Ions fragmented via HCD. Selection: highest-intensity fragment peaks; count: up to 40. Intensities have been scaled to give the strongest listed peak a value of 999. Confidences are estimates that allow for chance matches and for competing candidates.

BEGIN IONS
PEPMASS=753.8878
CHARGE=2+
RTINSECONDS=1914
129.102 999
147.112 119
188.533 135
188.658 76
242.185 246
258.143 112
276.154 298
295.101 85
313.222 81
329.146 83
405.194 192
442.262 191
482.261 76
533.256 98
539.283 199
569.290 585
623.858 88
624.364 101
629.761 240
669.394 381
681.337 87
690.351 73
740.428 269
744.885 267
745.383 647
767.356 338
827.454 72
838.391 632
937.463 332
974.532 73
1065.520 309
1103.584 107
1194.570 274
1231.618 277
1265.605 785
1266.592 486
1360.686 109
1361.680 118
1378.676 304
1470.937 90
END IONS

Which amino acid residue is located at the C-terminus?
That is lysine (K).

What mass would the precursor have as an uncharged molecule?
Applying (m/z − 1.00728) × 2 yields 1505.761 Da.

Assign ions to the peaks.
147.11  y1
276.15  y2
405.19  y3
533.26  y4
767.36  y6
838.39  y7
937.46  y8
1065.52  y9
1194.57  y10
1265.61  y11
1378.68  y12
242.19  b2
313.22  b3
442.26  b4
669.39  b6
740.43  b7
827.45  b8
974.53  b9
1231.62  b11
1360.69  b12
129.10  y1-H2O
258.14  y2-H2O
1361.68  y12-NH3
681.34  y12-NH3++
744.89  precursor-H2O++
745.38  precursor-NH3++
329.15  int AEQ

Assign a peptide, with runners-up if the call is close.
1. KIAEQVASFQEEK: 99%

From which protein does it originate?
Catenin alpha-1 (CTNNA1, P35221), residues 683 to 695.

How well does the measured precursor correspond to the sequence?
-7.6 ppm, based on a calculated m/z of 753.8936.